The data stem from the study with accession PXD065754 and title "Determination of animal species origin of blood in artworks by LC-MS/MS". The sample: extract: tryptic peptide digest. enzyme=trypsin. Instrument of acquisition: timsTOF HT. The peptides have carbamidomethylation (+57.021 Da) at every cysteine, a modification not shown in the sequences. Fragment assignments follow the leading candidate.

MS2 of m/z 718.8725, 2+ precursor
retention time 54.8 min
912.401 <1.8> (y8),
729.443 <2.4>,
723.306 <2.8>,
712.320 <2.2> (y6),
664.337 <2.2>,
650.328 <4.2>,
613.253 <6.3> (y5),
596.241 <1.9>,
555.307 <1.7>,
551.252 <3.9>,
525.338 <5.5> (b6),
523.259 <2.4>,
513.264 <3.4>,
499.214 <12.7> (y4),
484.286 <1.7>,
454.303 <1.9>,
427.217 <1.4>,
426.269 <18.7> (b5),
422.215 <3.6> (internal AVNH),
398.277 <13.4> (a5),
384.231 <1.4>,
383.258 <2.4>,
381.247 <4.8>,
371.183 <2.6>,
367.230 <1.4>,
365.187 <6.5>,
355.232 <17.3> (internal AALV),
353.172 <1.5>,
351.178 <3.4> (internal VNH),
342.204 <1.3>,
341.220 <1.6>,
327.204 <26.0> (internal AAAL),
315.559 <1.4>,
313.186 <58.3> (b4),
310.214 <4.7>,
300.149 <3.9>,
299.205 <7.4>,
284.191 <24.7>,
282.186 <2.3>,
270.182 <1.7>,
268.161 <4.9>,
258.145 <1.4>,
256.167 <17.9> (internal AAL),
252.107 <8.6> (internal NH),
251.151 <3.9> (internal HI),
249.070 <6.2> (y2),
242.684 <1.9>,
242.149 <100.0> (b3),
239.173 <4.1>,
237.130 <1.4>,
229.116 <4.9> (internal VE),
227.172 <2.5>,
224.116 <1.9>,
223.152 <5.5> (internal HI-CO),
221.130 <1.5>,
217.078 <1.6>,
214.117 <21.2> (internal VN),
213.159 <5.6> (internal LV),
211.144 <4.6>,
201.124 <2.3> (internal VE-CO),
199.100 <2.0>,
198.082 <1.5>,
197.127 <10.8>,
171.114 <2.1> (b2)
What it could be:
1. VAAALVEAVNHIDD - 0.99
Modified residues: none | Molecular formula: C62H101N17O22 | Precursor error: -0.2 ppm | Explained intensity: 71% | Cleavages seen: 9 of 13 | Observed mass: 1435.730 Da | Termini: one end was not made by the enzyme